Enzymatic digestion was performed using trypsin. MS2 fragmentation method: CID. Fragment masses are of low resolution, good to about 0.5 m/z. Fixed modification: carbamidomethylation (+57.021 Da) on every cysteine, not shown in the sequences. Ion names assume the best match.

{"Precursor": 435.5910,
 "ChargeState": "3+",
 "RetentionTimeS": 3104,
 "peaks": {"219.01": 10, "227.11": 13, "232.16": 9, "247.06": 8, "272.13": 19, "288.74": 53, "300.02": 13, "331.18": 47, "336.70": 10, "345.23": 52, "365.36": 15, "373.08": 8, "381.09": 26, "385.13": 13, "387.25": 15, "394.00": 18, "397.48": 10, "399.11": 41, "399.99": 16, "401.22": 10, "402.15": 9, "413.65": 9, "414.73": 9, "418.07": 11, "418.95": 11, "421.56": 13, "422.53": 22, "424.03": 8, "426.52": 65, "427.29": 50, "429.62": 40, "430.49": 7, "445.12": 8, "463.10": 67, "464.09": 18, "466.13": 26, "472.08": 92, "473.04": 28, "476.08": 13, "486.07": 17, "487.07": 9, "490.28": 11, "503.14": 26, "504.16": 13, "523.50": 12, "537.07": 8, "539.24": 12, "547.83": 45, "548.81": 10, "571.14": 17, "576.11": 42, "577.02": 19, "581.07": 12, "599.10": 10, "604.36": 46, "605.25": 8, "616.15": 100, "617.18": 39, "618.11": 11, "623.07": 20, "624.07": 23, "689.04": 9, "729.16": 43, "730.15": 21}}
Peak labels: 616.15 [y5+], 463.10 [b4+], 288.74 [b5++], 345.23 [b6++], 604.36 [y10++], 547.83 [y9++], 729.16 [y6+], 576.11 [b5+], 429.62 [precursor-H2O+++], 617.18 [y5+ 13C], 466.13 [b8++], 503.14 [y4+], 730.15 [y6+ 13C], 577.02 [b5+ 13C], 464.09 [b4+ 13C], 486.07 [y4-NH3+], 421.56 [y7++], 490.28 [y8++], 232.16 [b4++]
Possible identities: {"PIDHLLLENLK": 0.99}
Molecular formula: C60H101N15O17; Monoisotopic mass: 1303.7500 Da; Precursor neutral mass: 1303.751 Da